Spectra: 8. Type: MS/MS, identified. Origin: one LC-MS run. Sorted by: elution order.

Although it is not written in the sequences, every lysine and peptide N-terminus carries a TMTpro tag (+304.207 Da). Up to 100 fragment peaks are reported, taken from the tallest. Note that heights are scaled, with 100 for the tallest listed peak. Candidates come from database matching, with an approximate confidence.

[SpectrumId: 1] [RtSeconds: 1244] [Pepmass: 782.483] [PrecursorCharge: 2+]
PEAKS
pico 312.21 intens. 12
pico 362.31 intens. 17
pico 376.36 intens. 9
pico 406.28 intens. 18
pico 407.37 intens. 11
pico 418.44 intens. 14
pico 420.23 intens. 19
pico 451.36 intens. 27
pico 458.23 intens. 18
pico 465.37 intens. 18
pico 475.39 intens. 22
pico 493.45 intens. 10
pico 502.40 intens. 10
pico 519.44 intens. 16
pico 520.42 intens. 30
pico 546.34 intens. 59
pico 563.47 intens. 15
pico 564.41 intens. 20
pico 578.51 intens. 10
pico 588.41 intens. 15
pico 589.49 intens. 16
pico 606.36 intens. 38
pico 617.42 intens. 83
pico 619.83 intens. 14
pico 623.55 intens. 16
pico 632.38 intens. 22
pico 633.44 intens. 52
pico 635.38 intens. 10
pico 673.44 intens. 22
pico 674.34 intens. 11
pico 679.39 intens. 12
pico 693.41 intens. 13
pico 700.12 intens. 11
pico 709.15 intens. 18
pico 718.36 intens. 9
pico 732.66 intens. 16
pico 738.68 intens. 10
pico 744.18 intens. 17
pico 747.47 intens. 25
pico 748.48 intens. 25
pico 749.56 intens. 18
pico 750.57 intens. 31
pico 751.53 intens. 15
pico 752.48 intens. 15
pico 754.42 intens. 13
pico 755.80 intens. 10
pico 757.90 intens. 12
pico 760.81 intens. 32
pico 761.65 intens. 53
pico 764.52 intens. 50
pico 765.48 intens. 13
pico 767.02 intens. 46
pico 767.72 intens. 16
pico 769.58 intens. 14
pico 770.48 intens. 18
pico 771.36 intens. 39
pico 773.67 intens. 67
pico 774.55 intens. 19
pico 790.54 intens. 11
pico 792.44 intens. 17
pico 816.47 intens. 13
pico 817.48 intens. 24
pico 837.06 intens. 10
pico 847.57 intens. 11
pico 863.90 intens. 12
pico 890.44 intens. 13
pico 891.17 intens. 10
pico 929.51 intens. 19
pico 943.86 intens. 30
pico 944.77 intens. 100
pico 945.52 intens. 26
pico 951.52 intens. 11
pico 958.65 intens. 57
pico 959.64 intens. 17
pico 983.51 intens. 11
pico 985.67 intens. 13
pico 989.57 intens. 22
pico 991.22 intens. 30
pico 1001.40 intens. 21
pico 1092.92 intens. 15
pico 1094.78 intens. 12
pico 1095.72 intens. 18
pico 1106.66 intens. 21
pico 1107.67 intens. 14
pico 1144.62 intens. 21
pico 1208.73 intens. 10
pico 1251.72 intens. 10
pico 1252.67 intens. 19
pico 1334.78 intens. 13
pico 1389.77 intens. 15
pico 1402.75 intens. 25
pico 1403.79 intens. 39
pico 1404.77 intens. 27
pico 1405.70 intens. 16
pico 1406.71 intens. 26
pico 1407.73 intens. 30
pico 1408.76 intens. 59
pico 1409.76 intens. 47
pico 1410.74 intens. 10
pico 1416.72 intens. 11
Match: TSIPAPLEK - fairly confident
Elemental formula: C59[13C]14H124N12[15N]4O20
Cleavages seen: 6 of 8
Ions assigned:
406.28  b(1)
451.36  y(1)
465.37  a(2)
475.39  b(2)-18
493.45  b(2)
578.51  a(3)
588.41  b(3)-18
606.36  b(3)
693.41  y(3)
773.67  p-18^2+
790.54  y(4)
958.65  y(6)
959.64  y(6) 13C
1095.72  b(8)-18

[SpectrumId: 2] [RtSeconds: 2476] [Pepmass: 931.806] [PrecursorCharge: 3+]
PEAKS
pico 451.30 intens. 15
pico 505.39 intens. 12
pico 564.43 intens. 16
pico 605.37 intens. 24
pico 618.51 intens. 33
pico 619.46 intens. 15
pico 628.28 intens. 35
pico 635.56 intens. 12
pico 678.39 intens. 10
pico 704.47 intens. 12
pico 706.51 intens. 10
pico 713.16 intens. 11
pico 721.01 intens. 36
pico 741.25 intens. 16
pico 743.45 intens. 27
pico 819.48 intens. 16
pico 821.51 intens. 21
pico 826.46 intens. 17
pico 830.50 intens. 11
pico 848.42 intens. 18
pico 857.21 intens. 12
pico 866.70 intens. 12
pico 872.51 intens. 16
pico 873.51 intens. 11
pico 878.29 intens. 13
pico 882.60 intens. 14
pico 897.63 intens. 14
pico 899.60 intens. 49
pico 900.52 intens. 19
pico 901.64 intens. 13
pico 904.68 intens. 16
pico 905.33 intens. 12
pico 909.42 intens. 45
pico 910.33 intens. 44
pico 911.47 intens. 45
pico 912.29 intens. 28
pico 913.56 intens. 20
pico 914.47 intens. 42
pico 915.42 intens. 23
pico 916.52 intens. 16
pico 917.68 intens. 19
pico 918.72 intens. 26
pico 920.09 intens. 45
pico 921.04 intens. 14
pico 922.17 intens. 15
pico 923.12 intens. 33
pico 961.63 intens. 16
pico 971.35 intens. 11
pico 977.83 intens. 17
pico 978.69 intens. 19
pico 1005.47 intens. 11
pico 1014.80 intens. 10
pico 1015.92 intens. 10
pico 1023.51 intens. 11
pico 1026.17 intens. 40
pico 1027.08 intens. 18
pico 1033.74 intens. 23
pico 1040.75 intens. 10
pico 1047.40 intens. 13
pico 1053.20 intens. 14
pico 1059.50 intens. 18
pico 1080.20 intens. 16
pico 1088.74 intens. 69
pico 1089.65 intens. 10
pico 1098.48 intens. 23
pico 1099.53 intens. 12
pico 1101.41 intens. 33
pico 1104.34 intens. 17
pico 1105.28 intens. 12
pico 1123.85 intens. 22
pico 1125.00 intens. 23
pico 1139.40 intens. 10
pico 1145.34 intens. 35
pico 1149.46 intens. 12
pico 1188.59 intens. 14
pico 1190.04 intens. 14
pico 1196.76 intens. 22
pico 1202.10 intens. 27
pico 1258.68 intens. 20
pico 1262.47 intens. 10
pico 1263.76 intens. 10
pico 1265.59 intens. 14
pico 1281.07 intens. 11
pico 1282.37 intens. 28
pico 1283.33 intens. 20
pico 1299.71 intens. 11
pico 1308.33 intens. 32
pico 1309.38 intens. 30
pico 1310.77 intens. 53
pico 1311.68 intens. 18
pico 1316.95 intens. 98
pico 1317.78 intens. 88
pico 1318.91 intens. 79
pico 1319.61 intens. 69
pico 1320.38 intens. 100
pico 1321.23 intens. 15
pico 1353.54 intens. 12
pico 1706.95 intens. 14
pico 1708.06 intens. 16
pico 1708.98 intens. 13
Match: SLLPNYTMEGERPEEGVAGGLNR - fairly confident
Elemental formula: C113[13C]7H194N32[15N]2O40S
Cleavages seen: 8 of 22
Ions assigned:
505.39  b(2)
618.51  b(3)
619.46  b(3) 13C
628.28  y(12)^2+
721.01  y(14)^2+
743.45  y(8)
848.42  b(12)^2+
872.51  y(9)
873.51  y(9) 13C
961.63  b(14)^2+
1026.17  b(15)^2+
1088.74  y(20)^2+
1098.48  y(11)
1099.53  y(11) 13C
1104.34  b(17)^2+
1145.34  y(21)^2+
1196.76  b(20)^2+ or a(8)
1353.54  b(9)

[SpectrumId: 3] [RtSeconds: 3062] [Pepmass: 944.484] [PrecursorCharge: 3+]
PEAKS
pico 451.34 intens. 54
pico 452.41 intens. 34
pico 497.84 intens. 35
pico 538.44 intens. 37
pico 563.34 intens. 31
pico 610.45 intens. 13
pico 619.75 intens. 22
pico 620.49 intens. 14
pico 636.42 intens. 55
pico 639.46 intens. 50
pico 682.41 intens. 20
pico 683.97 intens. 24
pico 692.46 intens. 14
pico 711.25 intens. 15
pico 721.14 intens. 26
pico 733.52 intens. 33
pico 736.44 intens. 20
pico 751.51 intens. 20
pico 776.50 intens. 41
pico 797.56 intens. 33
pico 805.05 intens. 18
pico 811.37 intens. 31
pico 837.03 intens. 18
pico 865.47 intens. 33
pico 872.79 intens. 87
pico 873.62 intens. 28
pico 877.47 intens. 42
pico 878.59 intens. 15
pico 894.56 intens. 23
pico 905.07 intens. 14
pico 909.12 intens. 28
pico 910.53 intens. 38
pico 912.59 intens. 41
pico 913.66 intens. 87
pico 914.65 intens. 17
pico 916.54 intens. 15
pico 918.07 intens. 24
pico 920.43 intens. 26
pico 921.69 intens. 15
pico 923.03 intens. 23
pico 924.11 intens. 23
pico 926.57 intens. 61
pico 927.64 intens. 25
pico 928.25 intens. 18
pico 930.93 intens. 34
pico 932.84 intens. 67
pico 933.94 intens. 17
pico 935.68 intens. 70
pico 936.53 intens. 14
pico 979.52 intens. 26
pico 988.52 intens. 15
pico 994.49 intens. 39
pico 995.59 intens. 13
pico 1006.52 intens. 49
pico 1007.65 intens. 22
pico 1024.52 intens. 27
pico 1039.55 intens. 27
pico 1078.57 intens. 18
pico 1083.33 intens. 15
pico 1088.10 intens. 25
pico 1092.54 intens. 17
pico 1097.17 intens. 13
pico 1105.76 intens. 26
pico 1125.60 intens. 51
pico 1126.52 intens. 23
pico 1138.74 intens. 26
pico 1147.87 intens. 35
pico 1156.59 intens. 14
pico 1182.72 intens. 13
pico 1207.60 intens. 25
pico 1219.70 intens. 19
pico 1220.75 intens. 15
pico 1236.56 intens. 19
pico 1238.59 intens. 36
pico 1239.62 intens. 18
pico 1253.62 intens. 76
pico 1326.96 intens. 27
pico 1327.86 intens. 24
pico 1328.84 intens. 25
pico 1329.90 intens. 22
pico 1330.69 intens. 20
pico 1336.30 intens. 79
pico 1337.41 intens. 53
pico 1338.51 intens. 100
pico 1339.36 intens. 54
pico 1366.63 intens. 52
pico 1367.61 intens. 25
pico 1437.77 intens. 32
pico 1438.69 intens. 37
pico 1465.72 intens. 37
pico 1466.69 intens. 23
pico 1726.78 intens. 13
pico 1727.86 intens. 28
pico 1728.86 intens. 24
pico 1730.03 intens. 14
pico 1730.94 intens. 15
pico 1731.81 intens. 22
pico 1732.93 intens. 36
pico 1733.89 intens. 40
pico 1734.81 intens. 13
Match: SESQEEMLQVFNVETHTSK - confident
Elemental formula: C109[13C]14H197N27[15N]4O42S
Cleavages seen: 14 of 18
Ions assigned:
451.34  y(1)
538.44  y(2)
610.45  y(8)^2+
639.46  y(3)
683.97  b(9)^2+ or y(9)^2+
733.52  y(10)^2+ or b(10)^2+
736.44  b(4)
776.50  y(4)
797.56  y(11)^2+
865.47  b(5)
877.47  y(5)
878.59  y(5) 13C
913.66  b(13)^2+
988.52  y(6)-18
994.49  b(6)
995.59  b(6) 13C
1006.52  y(6)
1007.65  y(6) 13C
1088.10  b(16)-18^2+
1097.17  b(16)^2+
1105.76  y(7)
1125.60  b(7)
1126.52  b(7) 13C
1138.74  b(17)-18^2+
1147.87  b(17)^2+
1219.70  y(8)
1238.59  b(8)
1239.62  b(8) 13C
1366.63  b(9)
1367.61  b(9) 13C
1465.72  b(10) or y(10)
1726.78  b(12)

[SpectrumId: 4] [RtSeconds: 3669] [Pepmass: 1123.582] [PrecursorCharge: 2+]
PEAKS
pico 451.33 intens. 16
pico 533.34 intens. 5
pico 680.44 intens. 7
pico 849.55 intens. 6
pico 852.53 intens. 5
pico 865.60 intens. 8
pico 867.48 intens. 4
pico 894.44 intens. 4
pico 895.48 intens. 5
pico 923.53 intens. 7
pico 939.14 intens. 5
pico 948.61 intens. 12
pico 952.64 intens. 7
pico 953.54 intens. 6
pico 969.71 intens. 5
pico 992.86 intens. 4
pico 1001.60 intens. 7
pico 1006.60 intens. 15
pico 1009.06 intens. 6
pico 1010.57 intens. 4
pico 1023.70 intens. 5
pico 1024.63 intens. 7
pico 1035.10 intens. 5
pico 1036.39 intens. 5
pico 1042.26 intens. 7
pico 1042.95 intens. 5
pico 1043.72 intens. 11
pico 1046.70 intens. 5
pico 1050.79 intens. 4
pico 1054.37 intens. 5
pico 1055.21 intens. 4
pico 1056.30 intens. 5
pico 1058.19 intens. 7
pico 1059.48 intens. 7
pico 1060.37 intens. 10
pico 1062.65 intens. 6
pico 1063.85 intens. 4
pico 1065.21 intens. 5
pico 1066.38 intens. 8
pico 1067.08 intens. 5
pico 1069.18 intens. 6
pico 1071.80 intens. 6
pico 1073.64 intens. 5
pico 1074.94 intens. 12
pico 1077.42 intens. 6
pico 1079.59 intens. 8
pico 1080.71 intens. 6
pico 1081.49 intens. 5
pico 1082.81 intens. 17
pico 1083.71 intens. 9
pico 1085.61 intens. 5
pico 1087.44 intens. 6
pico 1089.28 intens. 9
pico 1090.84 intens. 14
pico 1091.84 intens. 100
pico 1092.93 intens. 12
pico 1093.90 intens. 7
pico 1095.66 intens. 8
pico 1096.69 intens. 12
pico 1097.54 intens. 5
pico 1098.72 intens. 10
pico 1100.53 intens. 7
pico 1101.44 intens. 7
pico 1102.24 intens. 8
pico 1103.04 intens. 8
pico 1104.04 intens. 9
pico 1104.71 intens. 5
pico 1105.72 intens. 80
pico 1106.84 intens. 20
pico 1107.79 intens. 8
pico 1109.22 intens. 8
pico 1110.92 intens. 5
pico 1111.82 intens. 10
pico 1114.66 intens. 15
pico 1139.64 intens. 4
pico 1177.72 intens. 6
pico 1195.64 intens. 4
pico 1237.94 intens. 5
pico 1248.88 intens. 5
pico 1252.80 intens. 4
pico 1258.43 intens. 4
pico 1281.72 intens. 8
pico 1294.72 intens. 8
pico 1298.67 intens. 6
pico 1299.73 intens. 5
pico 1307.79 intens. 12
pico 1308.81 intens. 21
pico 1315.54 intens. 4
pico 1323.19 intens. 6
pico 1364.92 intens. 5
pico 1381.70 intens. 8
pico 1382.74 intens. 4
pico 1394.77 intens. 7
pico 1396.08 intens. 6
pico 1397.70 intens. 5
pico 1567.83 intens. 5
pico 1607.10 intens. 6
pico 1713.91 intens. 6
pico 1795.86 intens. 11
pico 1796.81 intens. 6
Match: LDSTQVGEFLGDNDK - fairly confident
Elemental formula: C85[13C]14H158N20[15N]4O34
Cleavages seen: 6 of 14
Ions assigned:
451.33  y(1)
533.34  b(2)
680.44  y(3)
849.55  b(5)
852.53  y(5)
948.61  b(6)
1095.66  y(7)-17
1114.66  p-18^2+
1298.67  y(9)
1299.73  y(9) 13C
1394.77  b(10)
1397.70  y(10)
1713.91  y(13)
1795.86  b(14)
1796.81  b(14) 13C

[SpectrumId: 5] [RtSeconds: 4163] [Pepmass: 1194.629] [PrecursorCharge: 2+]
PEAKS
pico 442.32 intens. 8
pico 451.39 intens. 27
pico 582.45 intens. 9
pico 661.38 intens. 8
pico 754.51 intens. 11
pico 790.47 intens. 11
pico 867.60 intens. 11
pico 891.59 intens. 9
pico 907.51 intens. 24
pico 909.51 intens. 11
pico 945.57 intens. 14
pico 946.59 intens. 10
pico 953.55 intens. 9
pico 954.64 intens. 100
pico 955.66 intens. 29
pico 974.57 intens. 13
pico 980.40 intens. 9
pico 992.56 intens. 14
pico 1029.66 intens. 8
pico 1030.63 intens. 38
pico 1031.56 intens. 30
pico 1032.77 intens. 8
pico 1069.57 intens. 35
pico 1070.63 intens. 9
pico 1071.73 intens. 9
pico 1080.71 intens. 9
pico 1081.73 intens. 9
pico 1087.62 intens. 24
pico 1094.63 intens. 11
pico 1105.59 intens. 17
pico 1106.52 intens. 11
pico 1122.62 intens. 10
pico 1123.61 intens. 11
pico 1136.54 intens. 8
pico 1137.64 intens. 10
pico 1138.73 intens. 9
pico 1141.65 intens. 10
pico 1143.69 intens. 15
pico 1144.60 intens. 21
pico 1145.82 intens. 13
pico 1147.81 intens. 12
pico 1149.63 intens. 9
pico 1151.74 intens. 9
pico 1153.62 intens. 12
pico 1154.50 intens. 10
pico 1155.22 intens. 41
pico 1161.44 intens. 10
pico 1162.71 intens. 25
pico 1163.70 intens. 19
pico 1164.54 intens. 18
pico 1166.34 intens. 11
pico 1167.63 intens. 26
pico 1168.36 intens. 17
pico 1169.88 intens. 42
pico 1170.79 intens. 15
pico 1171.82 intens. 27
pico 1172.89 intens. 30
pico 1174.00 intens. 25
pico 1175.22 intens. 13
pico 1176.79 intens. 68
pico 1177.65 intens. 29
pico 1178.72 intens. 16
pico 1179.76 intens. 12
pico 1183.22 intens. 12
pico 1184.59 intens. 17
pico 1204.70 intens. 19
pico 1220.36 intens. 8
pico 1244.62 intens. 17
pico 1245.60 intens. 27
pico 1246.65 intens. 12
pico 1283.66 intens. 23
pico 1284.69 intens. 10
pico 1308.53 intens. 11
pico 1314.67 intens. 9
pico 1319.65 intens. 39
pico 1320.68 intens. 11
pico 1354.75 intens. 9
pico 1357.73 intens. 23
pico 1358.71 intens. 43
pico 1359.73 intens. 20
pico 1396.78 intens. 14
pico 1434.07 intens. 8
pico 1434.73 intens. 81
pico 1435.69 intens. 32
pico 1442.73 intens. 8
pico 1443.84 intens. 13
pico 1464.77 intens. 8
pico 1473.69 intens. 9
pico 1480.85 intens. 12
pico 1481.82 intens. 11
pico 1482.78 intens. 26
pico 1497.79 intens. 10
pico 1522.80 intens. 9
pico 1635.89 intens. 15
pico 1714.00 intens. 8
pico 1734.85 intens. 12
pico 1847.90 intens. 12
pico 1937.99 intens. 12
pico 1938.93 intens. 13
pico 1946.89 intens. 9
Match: VQEETTLVDDPFQMK - confident
Elemental formula: C93[13C]14H172N20[15N]4O34S
Cleavages seen: 10 of 14
Ions assigned:
451.39  y(1)
582.45  y(2)
661.38  b(3)
790.47  b(4)
891.59  b(5)
954.64  y(5)
955.66  y(5) 13C
974.57  b(6)-18
992.56  b(6)
1069.57  y(6)
1070.63  y(6) 13C
1087.62  b(7)-18
1105.59  b(7)
1106.52  b(7) 13C
1184.59  y(7)
1204.70  b(8)
1283.66  y(8)
1284.69  y(8) 13C
1319.65  b(9)
1320.68  b(9) 13C
1396.78  y(9)
1434.73  b(10)
1435.69  b(10) 13C
1497.79  y(10)
1937.99  b(14)
1938.93  b(14) 13C

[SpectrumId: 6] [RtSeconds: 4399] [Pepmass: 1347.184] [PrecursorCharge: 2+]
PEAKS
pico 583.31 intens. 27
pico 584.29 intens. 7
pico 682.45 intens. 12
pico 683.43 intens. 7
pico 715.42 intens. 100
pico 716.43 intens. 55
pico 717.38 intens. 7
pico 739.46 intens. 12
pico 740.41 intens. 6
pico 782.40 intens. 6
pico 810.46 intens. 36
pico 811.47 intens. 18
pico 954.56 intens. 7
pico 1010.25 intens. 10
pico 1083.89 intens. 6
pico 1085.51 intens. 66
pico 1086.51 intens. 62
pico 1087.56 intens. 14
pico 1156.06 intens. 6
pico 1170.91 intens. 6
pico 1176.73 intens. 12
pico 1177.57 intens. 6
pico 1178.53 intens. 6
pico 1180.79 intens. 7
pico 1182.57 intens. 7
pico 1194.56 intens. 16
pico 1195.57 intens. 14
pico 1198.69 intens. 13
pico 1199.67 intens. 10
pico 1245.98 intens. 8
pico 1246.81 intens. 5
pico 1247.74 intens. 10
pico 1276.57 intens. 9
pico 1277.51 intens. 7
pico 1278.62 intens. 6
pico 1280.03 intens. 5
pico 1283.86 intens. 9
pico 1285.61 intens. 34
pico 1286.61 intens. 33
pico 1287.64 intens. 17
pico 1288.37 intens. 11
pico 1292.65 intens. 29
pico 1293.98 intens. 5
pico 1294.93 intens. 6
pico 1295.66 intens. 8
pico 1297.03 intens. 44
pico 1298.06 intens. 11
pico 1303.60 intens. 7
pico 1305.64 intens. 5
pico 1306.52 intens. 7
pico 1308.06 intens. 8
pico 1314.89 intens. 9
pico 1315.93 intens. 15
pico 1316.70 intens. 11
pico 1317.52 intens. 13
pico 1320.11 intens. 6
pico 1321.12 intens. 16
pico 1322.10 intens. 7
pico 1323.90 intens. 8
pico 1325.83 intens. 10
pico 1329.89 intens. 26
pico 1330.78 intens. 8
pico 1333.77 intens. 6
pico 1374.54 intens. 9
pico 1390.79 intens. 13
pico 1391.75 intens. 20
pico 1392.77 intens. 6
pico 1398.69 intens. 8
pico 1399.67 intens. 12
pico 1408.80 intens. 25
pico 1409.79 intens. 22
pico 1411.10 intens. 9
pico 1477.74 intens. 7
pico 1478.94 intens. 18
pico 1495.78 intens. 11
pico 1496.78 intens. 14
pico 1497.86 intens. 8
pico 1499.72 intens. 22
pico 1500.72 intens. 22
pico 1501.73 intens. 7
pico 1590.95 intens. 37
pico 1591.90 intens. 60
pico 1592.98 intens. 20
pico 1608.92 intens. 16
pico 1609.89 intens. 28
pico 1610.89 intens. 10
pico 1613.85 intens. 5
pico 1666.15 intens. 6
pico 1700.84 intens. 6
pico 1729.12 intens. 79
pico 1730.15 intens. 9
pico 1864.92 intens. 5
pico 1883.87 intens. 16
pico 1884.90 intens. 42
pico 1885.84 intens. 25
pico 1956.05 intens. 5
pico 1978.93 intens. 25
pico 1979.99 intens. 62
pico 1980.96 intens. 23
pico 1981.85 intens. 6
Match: YDVGAPSSITISLPGTDPQDAER - fairly confident
Elemental formula: C110[13C]7H186N28[15N]2O42
Cleavages seen: 10 of 22
Ions assigned:
583.31  b(2)
584.29  b(2) 13C
682.45  b(3)
683.43  b(3) 13C
715.42  y(6)
716.43  y(6) 13C
739.46  b(4)
740.41  b(4) 13C
782.40  a(5)
810.46  b(5)
811.47  b(5) 13C
1085.51  y(10)
1176.73  b(9)-18
1194.56  b(9)
1195.57  b(9) 13C
1198.69  y(11)
1199.67  y(11) 13C
1285.61  y(12)
1286.61  y(12) 13C
1295.66  b(10)
1390.79  b(11)-18
1398.69  y(13)
1408.80  b(11)
1409.79  b(11) 13C
1477.74  b(12)-18
1495.78  b(12)
1499.72  y(14)
1500.72  y(14) 13C
1590.95  b(13)-18
1608.92  b(13)
1883.87  y(18)
1978.93  b(17)

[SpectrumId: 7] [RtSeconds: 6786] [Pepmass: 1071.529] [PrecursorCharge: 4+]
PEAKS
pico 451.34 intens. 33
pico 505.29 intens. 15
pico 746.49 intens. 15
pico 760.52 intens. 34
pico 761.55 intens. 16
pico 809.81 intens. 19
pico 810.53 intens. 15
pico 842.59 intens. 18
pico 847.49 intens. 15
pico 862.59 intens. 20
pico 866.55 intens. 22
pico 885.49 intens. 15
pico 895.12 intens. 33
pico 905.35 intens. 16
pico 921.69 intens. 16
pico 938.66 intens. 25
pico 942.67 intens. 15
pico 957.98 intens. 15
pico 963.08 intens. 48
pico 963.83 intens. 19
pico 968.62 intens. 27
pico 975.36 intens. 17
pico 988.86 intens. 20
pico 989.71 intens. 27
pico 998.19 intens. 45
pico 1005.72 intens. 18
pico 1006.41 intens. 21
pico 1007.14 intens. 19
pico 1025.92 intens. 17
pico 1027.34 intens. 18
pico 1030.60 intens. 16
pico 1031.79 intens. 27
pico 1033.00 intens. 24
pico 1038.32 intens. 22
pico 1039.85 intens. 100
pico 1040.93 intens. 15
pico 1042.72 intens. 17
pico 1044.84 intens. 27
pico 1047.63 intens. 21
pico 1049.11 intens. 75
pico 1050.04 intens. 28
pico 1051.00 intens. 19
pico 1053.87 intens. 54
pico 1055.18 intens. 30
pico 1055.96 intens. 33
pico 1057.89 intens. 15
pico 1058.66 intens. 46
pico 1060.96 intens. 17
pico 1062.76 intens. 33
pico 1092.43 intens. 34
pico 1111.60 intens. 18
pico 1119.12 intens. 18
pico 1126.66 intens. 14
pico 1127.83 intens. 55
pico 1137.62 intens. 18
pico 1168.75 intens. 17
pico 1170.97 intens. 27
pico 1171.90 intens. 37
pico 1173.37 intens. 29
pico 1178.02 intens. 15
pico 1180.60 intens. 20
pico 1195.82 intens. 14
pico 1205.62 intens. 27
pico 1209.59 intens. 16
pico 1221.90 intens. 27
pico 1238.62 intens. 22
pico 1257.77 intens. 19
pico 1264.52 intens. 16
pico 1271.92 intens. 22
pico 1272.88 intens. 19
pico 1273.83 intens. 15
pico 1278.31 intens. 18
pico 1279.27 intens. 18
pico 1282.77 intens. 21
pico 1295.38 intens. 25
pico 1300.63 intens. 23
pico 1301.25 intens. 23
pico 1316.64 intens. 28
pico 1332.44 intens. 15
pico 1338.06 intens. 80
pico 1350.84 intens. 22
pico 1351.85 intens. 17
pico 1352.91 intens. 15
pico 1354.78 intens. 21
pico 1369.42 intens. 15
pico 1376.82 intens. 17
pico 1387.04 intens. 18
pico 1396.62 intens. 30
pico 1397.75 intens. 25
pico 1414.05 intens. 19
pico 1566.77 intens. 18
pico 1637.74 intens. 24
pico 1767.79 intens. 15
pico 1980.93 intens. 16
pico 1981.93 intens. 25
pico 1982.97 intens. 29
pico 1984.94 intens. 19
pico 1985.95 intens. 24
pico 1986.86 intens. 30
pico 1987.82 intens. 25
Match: ASAPEPPAEEEVATGTTSASDDLEALGTLSLGTTEEK - fairly confident
Elemental formula: C169[13C]14H298N40[15N]4O72
Cleavages seen: 13 of 36
Ions assigned:
451.34  y(1)
760.52  b(5)
761.55  b(5) 13C
810.53  y(4)
968.62  y(6)
1092.43  y(18)^2+
1127.83  y(19)^2+
1168.75  y(8)
1170.97  y(20)^2+
1209.59  b(22)^2+
1221.90  y(21)^2+
1300.63  y(23)^2+
1387.04  y(25)^2+
1980.93  y(16)

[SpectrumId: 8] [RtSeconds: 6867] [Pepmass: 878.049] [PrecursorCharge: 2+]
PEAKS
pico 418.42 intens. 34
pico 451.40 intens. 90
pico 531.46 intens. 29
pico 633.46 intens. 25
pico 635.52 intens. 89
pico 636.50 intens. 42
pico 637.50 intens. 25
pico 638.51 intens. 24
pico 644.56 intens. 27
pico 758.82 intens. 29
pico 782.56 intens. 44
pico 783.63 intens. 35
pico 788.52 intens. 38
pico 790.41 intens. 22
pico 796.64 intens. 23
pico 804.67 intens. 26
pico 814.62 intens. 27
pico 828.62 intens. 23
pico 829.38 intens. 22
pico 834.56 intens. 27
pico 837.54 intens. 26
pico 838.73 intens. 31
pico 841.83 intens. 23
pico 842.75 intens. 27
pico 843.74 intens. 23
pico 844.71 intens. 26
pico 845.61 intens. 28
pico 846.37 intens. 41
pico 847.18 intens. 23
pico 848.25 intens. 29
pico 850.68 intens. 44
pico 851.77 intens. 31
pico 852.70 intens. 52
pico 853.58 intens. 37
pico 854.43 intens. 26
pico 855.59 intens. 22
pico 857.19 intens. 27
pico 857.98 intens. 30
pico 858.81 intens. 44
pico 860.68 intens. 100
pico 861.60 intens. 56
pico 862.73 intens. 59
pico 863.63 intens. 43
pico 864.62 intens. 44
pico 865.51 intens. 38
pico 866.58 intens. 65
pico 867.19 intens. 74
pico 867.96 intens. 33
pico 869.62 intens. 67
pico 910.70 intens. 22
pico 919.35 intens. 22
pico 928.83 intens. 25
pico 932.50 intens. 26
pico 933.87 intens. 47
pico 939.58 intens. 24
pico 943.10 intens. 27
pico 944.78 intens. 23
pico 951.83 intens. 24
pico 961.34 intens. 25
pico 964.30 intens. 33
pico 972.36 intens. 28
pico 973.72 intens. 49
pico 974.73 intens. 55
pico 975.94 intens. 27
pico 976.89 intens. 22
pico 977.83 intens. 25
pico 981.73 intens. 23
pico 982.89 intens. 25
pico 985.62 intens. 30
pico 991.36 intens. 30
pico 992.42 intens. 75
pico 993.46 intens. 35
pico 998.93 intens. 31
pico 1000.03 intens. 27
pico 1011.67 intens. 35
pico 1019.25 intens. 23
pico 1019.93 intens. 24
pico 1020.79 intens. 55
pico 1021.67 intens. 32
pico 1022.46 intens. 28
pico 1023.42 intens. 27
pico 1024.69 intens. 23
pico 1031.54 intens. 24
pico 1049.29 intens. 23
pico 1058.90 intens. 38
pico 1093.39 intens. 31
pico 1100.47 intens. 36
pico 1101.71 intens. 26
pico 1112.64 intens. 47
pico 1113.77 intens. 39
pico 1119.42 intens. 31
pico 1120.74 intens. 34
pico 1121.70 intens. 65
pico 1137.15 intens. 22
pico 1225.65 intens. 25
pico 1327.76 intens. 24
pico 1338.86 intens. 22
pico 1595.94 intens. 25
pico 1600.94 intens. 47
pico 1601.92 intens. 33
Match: LLLSEIFPSK - fairly confident
Elemental formula: C71[13C]14H141N13[15N]4O21
Cleavages seen: 8 of 9
Ions assigned:
418.42  b(1)
451.40  y(1)
531.46  b(2)
635.52  y(3)
636.50  y(3) 13C
644.56  b(3)
782.56  y(4)
860.68  b(5)
861.60  b(5) 13C
973.72  b(6)
1024.69  y(6)
1120.74  b(7)

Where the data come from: Species sampled: Homo sapiens. Sample details: strain: HEK293T; material: cultured cells; extract: AHA-labelled newly synthesized proteins, streptavidin enrichment. Protein digestion was performed with trypsin. Peptides were fragmented with CID and the spectra were recorded on Orbitrap Fusion Lumos. Fragments were measured at unit resolution, so match them within 0.5 m/z.